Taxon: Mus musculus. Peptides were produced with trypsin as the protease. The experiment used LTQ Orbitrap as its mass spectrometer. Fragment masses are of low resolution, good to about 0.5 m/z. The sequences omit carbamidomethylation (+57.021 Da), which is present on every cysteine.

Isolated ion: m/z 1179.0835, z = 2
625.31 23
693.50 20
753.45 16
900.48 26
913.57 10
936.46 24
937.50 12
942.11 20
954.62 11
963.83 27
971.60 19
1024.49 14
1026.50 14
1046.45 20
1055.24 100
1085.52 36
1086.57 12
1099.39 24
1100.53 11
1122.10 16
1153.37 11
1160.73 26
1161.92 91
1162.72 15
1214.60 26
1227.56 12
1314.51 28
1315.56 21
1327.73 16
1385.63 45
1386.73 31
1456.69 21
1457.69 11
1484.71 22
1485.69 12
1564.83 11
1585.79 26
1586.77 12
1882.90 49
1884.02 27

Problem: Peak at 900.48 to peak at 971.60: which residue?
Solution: The two peaks differ by 71.12; this matches alanine (A), residue mass 71.04.

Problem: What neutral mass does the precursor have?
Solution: It is 2356.152 Da, since (m/z − 1.00728) × 2 gives that value.

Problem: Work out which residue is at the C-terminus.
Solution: R (arginine).

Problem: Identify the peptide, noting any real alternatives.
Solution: NK(+6.02)PEPTVEEIENAFQGNLCR(+6.02) - very high

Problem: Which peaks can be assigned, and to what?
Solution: 625.31 [y5] | 753.45 [y6] | 900.48 [y7] | 971.60 [y8] | 1085.52 [y9] | 1214.60 [y10] | 1327.73 [y11] | 1456.69 [y12] | 1585.79 [y13] | 1882.90 [y16] | 942.11 [y16 2+] | 1055.24 [y18 2+] | 1122.10 [y19 2+] | 1086.57 [y9 13C] | 1884.02 [y16 13C]

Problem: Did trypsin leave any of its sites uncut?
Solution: Missed sites: 0.

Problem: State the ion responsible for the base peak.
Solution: That peak, m/z 1055.24, is y18 2+: the last 18 residues (PEPTVEEIENAFQGNLCR), charge 2+.

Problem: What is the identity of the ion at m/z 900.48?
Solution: m/z 900.48 = y7; the last 7 residues (FQGNLCR), charge 1+.